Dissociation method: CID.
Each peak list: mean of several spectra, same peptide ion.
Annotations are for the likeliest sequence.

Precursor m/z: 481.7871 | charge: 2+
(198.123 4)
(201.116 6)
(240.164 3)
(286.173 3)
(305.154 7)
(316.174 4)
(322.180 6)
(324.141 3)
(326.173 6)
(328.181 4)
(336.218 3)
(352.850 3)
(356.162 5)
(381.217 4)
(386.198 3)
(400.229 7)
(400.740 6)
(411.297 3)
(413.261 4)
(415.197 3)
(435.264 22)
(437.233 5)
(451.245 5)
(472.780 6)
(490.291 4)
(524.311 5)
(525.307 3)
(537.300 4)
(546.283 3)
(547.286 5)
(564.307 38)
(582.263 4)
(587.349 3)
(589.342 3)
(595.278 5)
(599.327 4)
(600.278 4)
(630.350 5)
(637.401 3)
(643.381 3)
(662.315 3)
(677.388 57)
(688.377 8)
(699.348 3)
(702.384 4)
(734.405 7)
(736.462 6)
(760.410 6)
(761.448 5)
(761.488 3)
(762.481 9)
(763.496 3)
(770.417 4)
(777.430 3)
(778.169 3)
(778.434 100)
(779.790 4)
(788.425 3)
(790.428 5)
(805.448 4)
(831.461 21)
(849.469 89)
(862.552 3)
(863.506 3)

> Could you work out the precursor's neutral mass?
961.560 Da; that is (m/z − 1.00728) times 2.

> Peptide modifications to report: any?
Negative.

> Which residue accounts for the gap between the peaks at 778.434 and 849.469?
Gap: 71.035 | Match: alanine (A) | Residue mass: 71.037

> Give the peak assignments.
322.180  y2 +FR
435.264  y3 +L
564.307  y4 +E
677.388  y5 +I
778.434  y6 +T
849.469  y7 +A
286.173  b3 +IAT
305.154  y2-NH3
547.286  y4-NH3
831.461  y7-H2O
472.780  p-H2O²⁺

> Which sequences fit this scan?
IATIELFR
Chance of being right: 0.99

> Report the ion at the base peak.
The ion observed at m/z 778.434 is y6. It represents the last 6 residues (TIELFR), charge 1+.

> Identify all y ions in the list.
y2, y3, y4, y5, y6 and y7.

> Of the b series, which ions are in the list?
b3.